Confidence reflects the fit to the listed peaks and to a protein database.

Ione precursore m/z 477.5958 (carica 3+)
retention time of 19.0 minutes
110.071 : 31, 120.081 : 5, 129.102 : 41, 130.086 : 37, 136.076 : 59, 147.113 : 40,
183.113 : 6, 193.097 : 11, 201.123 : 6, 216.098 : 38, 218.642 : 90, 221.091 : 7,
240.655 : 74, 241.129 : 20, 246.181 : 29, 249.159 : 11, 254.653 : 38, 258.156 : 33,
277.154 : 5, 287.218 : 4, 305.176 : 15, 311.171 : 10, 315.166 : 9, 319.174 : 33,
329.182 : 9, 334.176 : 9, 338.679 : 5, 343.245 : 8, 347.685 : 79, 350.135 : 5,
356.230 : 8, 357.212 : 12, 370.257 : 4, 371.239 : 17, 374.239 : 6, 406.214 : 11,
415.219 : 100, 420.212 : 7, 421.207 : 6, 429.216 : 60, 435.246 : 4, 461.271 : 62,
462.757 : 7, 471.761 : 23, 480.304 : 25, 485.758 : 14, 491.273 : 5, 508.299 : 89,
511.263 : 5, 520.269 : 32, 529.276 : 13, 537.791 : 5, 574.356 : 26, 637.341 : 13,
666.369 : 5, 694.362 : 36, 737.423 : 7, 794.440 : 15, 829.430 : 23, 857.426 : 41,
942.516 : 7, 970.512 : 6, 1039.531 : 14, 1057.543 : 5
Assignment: TRIHEGYISQVK
ID confidence: secure, 99%
Theoretical neutral mass: 1429.7678 Da
Explained intensity: 76%
Observed mass: 1429.766 Da
Ions assigned: 147.113 y1+, 246.181 y2+, 374.239 y3+, 461.271 y4+, 574.356 y5+, 737.423 y6+, 794.440 y7+, 258.156 b2+, 371.239 b3+, 508.299 b4+, 254.653 b4++, 637.341 b5+, 319.174 b5++, 694.362 b6+, 347.685 b6++, 857.426 b7+, 429.216 b7++, 970.512 b8+, 485.758 b8++, 1057.543 b9+, 529.276 b9++, 129.102 y1-H2O+, 130.086 y1-NH3+, 356.230 y3-H2O+, 357.212 y3-NH3+, 241.129 b2-NH3+, 491.273 b4-NH3+, 338.679 b6-H2O++, 420.212 b7-H2O++, 1039.531 b9-H2O+, 520.269 b9-H2O++, 343.245 a3+, 480.304 a4+, 666.369 a6+, 829.430 a7+, 942.516 a8+, 183.113 int IS-H2O, 193.097 int GY-CO, 201.123 int IS, 216.098 int SQ, 221.091 int GY, 249.159 int YI-CO, 277.154 int YI, 311.171 int ISQ-H2O, 315.166 int SQV, 329.182 int ISQ, 334.176 int GYI, 350.135 int EGY, 421.207 int GYIS, 110.071 imm. H, 136.076 imm. Y

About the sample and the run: Sample conditions: run type: standard. Peptides were fragmented with HCD. No biological sample was used; the peptides were synthesised.